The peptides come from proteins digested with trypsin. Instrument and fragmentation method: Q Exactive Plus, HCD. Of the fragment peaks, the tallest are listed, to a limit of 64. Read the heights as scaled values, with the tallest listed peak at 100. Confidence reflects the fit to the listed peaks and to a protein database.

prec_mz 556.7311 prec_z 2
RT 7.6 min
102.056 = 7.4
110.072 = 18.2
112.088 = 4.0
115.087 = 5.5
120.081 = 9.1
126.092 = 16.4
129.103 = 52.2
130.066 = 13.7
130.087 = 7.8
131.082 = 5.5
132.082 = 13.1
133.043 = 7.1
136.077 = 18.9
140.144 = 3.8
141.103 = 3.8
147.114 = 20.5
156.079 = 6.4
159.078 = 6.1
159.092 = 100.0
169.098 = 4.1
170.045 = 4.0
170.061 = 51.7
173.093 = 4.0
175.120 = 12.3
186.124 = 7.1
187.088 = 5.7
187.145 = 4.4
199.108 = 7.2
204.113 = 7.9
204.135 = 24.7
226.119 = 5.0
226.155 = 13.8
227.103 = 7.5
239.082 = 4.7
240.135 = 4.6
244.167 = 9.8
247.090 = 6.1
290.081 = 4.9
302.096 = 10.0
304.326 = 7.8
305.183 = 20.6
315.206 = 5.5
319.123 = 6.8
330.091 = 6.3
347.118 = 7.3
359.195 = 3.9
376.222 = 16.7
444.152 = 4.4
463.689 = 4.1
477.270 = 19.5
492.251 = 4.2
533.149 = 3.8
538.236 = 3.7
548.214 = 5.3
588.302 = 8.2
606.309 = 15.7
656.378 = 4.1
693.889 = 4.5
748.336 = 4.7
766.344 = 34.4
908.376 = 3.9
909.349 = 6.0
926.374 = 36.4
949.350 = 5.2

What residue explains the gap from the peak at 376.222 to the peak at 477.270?
The spacing of 101.048 matches threonine (T), whose residue mass is 101.048.

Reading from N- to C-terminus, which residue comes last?
Lysine, K.

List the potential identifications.
WC[Carbamidomethyl]C[Carbamidomethyl]ETATGK
Est. probability: 99%
Close rivals: none close

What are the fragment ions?
147.114 is y1 +K, 204.135 is y2 +G, 305.183 is y3 +T, 376.222 is y4 +A, 477.270 is y5 +T, 606.309 is y6 +E, 766.344 is y7 +C[Carbamidomethyl], 926.374 is y8 +C[Carbamidomethyl], 463.689 is y8^2, 347.118 is b2 +WC[Carbamidomethyl], 129.103 is y1-18, 130.087 is y1-17, 186.124 is y2-18, 359.195 is y4-17, 588.302 is y6-18, 748.336 is y7-18, 908.376 is y8-18, 319.123 is a2, 548.214 is precursor-17^2, 131.082 is internal TG-28, 159.078 is internal TG, 173.093 is internal TA, 290.081 is internal C[Carbamidomethyl]E, 102.056 is immonium E, 133.043 is immonium C(cam), 159.092 is immonium W